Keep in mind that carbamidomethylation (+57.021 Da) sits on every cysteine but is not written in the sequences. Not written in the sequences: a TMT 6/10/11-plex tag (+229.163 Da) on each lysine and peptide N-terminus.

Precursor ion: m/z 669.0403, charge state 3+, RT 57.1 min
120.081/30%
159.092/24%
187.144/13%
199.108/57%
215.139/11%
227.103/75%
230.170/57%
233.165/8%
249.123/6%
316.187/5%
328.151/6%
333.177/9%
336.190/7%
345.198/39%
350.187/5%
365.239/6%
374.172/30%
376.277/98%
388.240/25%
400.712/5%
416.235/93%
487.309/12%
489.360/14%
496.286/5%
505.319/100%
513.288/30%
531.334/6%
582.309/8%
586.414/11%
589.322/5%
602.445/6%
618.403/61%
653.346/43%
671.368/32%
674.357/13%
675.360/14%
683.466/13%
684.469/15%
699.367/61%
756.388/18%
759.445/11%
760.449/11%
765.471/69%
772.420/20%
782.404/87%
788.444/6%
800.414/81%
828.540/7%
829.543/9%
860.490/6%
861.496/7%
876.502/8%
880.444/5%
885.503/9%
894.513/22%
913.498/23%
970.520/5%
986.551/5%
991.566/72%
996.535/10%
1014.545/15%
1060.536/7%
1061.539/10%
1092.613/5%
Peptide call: DAPWTLTPEFLEK
Certainty: confident
Competing matches: none
Modifications: only the fixed ones
Molecular formula: C89[13C]8H147N17[15N]2O26
Calculated mass: 2004.0974 Da
Error: +0.8 ppm
Bond coverage: 12 of 12
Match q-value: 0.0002
Explained peaks: 376.28 y1 +K | 505.32 y2 +E | 618.40 y3 +L | 765.47 y4 +F | 894.51 y5 +E | 991.57 y6 +P | 496.29 y6++ | 1092.61 y7 +T | 345.20 b1 +D | 416.24 b2 +A | 513.29 b3 +P | 699.37 b4 +W | 800.41 b5 +T | 913.50 b6 +L | 1014.55 b7 +T | 487.31 y2-H2O | 876.50 y5-H2O | 782.40 b5-H2O | 996.54 b7-H2O | 388.24 a2 | 671.37 a4 | 772.42 a5 | 885.50 a6 | 986.55 a7 | 187.14 internal TL-CO | 199.11 internal TP | 215.14 internal TL | 227.10 internal PE | 316.19 internal TLT | 328.15 internal TPE | 374.17 internal PEF | 120.08 imm. F | 159.09 imm. W | 230.17 tag ion

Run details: The sample comes from Rattus norvegicus. Experimental condition: material: whole brain. Digestion of the proteins employed trypsin. Instrument: Orbitrap Fusion; fragmentation: HCD.